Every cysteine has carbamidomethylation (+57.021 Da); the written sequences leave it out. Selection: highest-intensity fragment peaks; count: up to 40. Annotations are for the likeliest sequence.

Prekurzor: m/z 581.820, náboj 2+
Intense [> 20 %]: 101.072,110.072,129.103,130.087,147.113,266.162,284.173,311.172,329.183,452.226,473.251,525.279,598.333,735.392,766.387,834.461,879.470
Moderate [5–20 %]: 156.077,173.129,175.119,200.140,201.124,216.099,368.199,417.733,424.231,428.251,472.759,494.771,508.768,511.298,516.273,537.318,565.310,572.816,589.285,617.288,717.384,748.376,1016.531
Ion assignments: 147.113 is y1 +K | 284.173 is y2 +H | 511.298 is y4 +NI | 598.333 is y5 +S | 735.392 is y6 +H | 368.199 is y6++ | 834.461 is y7 +V | 417.733 is y7++ | 525.279 is y9++ +SQ | 201.124 is b2 +LS | 329.183 is b3 +Q | 428.251 is b4 +V | 565.310 is b5 +H | 766.387 is b7 +SN | 879.470 is b8 +I | 1016.531 is b9 +H | 508.768 is b9++ | 129.103 is y1-H2O | 130.087 is y1-NH3 | 266.162 is y2-H2O | 717.384 is y6-H2O | 472.759 is y8-H2O++ | 473.251 is y8-NH3++ | 516.273 is y9-H2O++ | 311.172 is b3-H2O | 748.376 is b7-H2O | 173.129 is a2 | 537.318 is a5 | 572.816 is prec-H2O++ | 216.099 is internal-SQ | 452.226 is internal-SQVH | 101.072 is imm. Q | 110.072 is imm. H
Best hit: LSQVHSNIHK
How sure: 0.99
Alternatives: none in contention
Theoretical neutral mass: 1161.6255 Da | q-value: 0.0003 | Observed mass: 1161.625 Da | Residues the ladder does not order: none

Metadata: Enzyme: trypsin. For these measurements the instrument was Q Exactive HF-X.